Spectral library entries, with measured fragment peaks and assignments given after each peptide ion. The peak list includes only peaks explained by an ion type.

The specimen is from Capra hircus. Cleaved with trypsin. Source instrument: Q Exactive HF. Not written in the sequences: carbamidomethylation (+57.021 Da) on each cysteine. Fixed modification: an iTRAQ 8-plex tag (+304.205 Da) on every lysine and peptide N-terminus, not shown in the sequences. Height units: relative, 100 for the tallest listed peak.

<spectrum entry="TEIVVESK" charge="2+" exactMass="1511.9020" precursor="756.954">
<mass>305.2093 406.2555 451.3154 507.3095 517.2906 535.3002 538.3456 620.3879 630.3729 648.3809 667.3914 747.4502 766.4562 846.5212 865.5268 975.5466</mass>
<ab>26 26 39 20 14 100 20 20 12 78 29 68 12 25 22 13</ab>
<assignment>"tag ion" "b1" "y1" "a2" "b2-H2O" "b2" "y2" "a3" "b3-H2O" "b3" "y3" "b4" "y4" "b5" "y5" "b6"</assignment>
</spectrum>
ID confidence: 0.99

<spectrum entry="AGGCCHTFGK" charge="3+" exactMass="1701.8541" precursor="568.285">
<mass>110.0713 133.0431 305.2081 376.2450 433.2679 438.2544 451.3138 474.2095 490.2908 508.3355 515.7283 524.7330 622.3251 650.3195 655.4042 756.4542 782.3563 810.3495</mass>
<ab>100 26 11 25 9 3 15 5 14 19 7 4 13 18 13 12 17 22</ab>
<assignment>"imm. H" "imm. C(cam)" "tag ion" "b1" "b2" "y5-H2O^2" "y1" "b6^2" "b3" "y2" "b7-H2O^2" "b7^2" "a4" "b4" "y3" "y4" "a5" "b5"</assignment>
</spectrum>
ID confidence: 0.90